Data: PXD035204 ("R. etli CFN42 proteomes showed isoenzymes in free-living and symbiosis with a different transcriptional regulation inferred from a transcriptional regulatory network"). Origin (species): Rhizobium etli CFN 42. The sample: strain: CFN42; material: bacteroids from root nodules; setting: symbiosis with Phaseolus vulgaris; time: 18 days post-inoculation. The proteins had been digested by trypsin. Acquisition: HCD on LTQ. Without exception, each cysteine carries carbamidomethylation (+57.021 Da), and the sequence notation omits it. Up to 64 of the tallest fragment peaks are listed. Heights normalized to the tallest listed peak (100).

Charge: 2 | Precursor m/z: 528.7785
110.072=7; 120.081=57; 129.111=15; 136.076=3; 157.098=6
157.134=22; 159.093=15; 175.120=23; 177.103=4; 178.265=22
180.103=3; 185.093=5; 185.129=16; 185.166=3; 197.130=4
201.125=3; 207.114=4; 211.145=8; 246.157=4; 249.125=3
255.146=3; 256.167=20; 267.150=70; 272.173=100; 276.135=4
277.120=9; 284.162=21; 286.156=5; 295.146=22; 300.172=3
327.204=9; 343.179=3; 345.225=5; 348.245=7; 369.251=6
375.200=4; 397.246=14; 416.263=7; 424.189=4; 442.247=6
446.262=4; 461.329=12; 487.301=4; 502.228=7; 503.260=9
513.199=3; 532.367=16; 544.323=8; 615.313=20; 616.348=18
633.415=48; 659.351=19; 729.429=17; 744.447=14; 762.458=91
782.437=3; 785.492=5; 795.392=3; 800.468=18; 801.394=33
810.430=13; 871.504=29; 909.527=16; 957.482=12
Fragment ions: 272.17 y2; 801.39 y6; 175.12 y1; 615.31 y5; 256.17 b3; 159.09 imm(W); 957.48 y8; 502.23 y4; 157.10 b2; 442.25 b4; 343.18 int(GVW); 255.15 y2-NH3
Interpretation: VGVWLDDPR (secure, 99%)
Chemical formula: C48H73N13O14
Share of listed intensity explained: 26%
Backbone bonds with an ion: 7 of 8
From protein: Probable translation initiation inhibitor protein, yjgF family (RHE_PE00384, Q2K123)
Protein positions: 76-84
Organism: Rhizobium etli
Precursor neutral mass: 1055.542 Da
Order not fixed by the main ion series: none
Apparently also in the isolation window: GFVGHIAGAINGAAVAR/3 at m/z 527.63, with 246.16 y2; 345.23 y3; 416.26 y4; 487.30 y5; 544.32 y6; 810.43 b9